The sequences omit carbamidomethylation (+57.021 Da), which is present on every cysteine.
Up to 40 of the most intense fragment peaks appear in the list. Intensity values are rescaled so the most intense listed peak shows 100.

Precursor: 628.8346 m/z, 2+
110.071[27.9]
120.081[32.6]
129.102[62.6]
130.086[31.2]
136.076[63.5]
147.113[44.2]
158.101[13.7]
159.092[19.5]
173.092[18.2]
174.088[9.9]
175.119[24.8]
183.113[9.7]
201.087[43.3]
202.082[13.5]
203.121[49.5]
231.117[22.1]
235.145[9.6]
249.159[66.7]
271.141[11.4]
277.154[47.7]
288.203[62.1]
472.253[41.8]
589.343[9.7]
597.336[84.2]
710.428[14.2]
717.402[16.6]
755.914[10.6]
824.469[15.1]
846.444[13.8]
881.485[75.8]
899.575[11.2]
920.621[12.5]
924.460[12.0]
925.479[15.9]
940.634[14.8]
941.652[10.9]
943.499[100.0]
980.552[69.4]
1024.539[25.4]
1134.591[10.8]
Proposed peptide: AEIPEQFGPIR
Confidence in the match: 0.99
Modified residues: none | Formula: C57H89N15O17 | Mass error: -1.1 ppm | Backbone bonds with an ion: 7 of 10 | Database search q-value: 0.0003 | Taxon: Mus musculus | Observed mass: 1255.655 Da | Order taken from the database: A1-E2, F7-P9
Assigned peaks: 120.081 -> immonium F | 173.092 -> a2+ | 175.119 -> y1+ | 201.087 -> b2+ | 288.203 -> y2+ | 472.253 -> y8++ | 589.343 -> y5+ | 717.402 -> y6+ | 846.444 -> y7+ | 943.499 -> y8+

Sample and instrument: The study's record names Homo sapiens and Mus musculus. Conditions of this sample: strain: C57BL/6; material: cerebellum; genotype: Sacs knockout; extract: whole tissue lysate (8 M urea); method: Orbitrap Exploris 480. Proteins were digested with trypsin. Fragmentation method: HCD.